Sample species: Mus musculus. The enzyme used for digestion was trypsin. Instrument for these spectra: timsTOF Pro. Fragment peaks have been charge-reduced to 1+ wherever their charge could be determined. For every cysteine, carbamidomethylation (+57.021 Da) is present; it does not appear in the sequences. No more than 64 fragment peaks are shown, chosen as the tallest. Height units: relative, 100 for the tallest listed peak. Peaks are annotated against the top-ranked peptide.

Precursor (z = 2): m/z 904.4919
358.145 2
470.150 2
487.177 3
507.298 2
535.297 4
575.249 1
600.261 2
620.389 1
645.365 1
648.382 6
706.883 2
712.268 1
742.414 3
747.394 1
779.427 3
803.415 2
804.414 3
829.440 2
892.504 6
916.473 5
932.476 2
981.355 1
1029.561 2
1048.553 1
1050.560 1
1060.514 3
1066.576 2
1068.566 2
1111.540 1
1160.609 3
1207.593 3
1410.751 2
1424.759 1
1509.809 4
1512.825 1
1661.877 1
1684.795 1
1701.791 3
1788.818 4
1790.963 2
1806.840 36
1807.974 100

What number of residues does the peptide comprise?
A total of 16 residues.

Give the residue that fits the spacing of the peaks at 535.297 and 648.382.
gap=113.085; residue=leucine or isoleucine (L/I); residue mass=113.084

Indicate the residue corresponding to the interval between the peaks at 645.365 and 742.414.
Observed difference: 97.049. Matching residue: proline (P). Residue mass: 97.053.

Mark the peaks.
y5 (645.365), y6 +P (742.414), y7 +S (829.440), y8 +S (916.473), y9 +L (1029.561), y10 +M (1160.609), y12 +HL (1410.751), y13 +V (1509.809), b5 (535.297), b6 +L (648.382), b7 +M (779.427), b8 +L (892.504), b10 +SS (1066.576), b15 (1661.877), b10-H2O (1048.553), a6 (620.389), p (1807.974)

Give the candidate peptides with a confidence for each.
ANIVHLMLSSPEQIQK
Certainty: very strong, 99%